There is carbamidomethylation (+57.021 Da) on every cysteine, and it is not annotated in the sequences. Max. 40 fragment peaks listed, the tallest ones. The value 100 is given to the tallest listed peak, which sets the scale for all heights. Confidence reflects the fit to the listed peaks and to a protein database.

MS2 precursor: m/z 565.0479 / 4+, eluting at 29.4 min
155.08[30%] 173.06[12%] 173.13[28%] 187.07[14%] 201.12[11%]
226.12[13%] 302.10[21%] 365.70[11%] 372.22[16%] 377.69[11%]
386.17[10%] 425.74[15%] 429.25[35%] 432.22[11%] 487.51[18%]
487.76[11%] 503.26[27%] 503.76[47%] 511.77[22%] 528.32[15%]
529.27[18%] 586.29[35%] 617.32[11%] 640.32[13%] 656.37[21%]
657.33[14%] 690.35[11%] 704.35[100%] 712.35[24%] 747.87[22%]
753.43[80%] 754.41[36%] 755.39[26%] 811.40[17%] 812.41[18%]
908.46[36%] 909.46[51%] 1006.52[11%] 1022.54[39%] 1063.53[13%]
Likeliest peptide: GAAGEP(+15.99)GKAGERGVPGPPGAVGPAGK [less likely, 20%] or GAAGEPGKAGERGVP(+15.99)GPPGAVGPAGK [less likely, 20%]
The fragments leave the site open.
Observed mass: 2256.162 Da
Peak identities (best match): int PGA 226.12; y(4) 372.22; b(5) 386.17; y(10)^2 425.74; y(5) 429.25; y(6) 528.32; y(8) 656.37; b(16)^2 704.35; y(9) 753.43

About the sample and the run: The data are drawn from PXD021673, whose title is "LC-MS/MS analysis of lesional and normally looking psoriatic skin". The specimen is from Homo sapiens. Experimental condition: material: healthy skin; clinical group: healthy volunteer. Protease: trypsin. Spectra were acquired by HCD fragmentation; the instrument was Q Exactive.